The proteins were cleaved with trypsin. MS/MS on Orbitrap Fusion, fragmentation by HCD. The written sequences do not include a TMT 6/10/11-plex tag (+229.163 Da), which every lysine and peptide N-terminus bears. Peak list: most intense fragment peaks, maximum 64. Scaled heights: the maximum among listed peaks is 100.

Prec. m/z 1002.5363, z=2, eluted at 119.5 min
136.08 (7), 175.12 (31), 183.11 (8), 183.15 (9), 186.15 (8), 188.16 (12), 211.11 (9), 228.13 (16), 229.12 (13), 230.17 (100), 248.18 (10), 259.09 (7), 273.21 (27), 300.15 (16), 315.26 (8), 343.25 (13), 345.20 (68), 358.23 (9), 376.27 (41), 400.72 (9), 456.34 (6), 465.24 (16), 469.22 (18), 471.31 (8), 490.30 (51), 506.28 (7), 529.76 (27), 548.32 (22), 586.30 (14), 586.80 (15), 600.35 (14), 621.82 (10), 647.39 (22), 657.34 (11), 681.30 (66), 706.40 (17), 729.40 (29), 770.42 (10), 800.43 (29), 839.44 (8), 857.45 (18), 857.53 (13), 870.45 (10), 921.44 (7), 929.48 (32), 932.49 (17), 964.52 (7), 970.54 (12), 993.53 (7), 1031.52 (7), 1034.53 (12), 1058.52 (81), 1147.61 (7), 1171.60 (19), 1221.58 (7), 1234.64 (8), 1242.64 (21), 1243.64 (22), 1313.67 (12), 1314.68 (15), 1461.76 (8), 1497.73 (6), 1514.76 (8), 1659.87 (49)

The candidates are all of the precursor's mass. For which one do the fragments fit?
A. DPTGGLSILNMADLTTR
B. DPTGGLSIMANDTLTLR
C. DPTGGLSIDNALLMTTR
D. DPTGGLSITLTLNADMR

DPTGGLSILNMADLTTR, choice A. Matched fragment ions of the b and y series: 14 for A, 11 for B, 11 for C and 11 for D.

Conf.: 99%
Peaks accounted for:
intact tag 230.17
b1 345.20
y4 490.30
y16 1659.87
y1 175.12
b7 857.45
GGL internal 228.13
ADL internal 300.15
y9 1034.53
b8 970.54
b5 657.34
b6 770.42
b7-H2O 839.44
b13 1514.76
y11 1234.64
y14 1461.76
y10 1147.61
y8 921.44
precursor-H2O^2 993.53
b13-NH3 1497.73